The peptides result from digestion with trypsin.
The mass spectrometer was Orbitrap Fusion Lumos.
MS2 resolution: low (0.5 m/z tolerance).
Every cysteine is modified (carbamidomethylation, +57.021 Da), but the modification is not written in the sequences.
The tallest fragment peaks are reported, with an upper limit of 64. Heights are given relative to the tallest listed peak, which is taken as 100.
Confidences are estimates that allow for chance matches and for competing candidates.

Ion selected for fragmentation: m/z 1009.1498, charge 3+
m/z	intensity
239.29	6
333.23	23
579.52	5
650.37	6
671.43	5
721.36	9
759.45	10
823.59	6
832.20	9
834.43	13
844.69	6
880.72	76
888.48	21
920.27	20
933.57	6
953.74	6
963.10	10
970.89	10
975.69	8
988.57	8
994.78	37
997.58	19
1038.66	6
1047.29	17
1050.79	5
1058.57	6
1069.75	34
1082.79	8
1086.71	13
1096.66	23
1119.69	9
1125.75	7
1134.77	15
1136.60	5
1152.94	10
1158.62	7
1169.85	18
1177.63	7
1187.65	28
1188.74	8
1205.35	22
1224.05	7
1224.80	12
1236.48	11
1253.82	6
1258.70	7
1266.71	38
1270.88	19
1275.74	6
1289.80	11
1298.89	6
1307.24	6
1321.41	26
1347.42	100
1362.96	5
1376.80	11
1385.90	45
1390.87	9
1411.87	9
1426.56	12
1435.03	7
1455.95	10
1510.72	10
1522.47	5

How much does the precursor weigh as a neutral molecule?
3024.428 Da, calculated as (m/z − 1.00728) × 3.

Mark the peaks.
y3 +SAR 333.23
y6 +AMD 650.37
y7 +A 721.36
y8 +L 834.43
y9 +V 933.57
y11 +DA 1119.69
y12 +F 1266.71
y14 +ED 1510.72
y17^2 +ATR 920.27
y20^2 +IGE 1069.75
y22^2 +AE 1169.85
y23^2 +A 1205.35
y24^2 +M 1270.88
y25^2 +T 1321.41
y26^2 +E 1385.90
b7 759.45
b8 +E 888.48
b10 +IG 1058.57
b11 +E 1187.65
b12 +A 1258.70
b16^2 880.72
b19^2 +FDA 1047.29
b20^2 +V 1096.66
b21^2 +L 1152.94
b23^2 +AA 1224.05
b24^2 +M 1289.80
b25^2 +D 1347.42
b26^2 +S 1390.87
b27^2 +A 1426.56
y18-H2O^2 975.69
y26-H2O^2 1376.80
b2-NH3 239.29

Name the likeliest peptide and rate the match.
VRETMAAEIGEATREDFDAVLAAMDSAR
ID confidence: 99%

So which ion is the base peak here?
m/z 1347.42 is assigned as b25^2, that is, the first 25 residues (VRETMAAEIGEATREDFDAVLAAMD), charge 2+.

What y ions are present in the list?
y3, y6, y7, y8, y9, y11, y12, y14, y17, y20, y22, y23, y24, y25 and y26.

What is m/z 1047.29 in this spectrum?
m/z 1047.29: b19^2, the first 19 residues (VRETMAAEIGEATREDFDA), charge 2+.